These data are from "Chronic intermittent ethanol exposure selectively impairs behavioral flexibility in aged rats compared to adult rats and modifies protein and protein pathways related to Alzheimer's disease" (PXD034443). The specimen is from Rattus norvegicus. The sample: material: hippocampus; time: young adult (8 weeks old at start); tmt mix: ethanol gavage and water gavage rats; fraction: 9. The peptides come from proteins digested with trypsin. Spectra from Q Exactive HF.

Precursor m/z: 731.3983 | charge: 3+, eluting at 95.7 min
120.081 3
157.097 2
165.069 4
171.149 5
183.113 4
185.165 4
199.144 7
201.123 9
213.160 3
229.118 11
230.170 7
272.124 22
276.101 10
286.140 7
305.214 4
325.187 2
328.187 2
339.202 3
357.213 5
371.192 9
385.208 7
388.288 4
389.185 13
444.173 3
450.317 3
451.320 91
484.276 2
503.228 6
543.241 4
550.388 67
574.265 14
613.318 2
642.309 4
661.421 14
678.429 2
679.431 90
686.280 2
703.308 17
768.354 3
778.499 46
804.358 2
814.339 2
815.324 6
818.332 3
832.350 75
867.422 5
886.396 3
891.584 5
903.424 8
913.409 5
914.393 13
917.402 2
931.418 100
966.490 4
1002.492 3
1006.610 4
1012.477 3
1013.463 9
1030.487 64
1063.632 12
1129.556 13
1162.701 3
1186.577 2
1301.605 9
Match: M(ox)QINAEEVVVGDLVEVK(tmtpro) [0.99]
Elemental formula: C89[13C]7H163N21[15N]2O32S; Cleavages seen: 15 of 16; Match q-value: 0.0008; Species: Rattus norvegicus
Fragment matches:
451.320  y1
550.388  y2
679.431  y3
778.499  y4
891.584  y5
1006.610  y6
1063.632  y7
1162.701  y8
276.101  b2
389.185  b3
503.228  b4
574.265  b5
703.308  b6
832.350  b7
931.418  b8
1030.487  b9
1129.556  b10
1186.577  b11
1301.605  b12
661.421  y3-H2O
325.187  b3-CH4SO
686.280  b6-NH3
768.354  b7-CH4SO
814.339  b7-H2O
815.324  b7-NH3
867.422  b8-CH4SO
913.409  b8-H2O
914.393  b8-NH3
966.490  b9-CH4SO
1012.477  b9-H2O
1013.463  b9-NH3
804.358  a7
903.424  a8
1002.492  a9
157.097  internal-VG
171.149  internal-VV-CO
185.165  internal-LV-CO
199.144  internal-VV
201.123  internal-EV-CO
213.160  internal-LV
229.118  internal-EV
272.124  internal-VGD
286.140  internal-GDL
328.187  internal-EVV
371.192  internal-VVGD
385.208  internal-VGDL
444.173  internal-NAEE
305.214  cleaved tag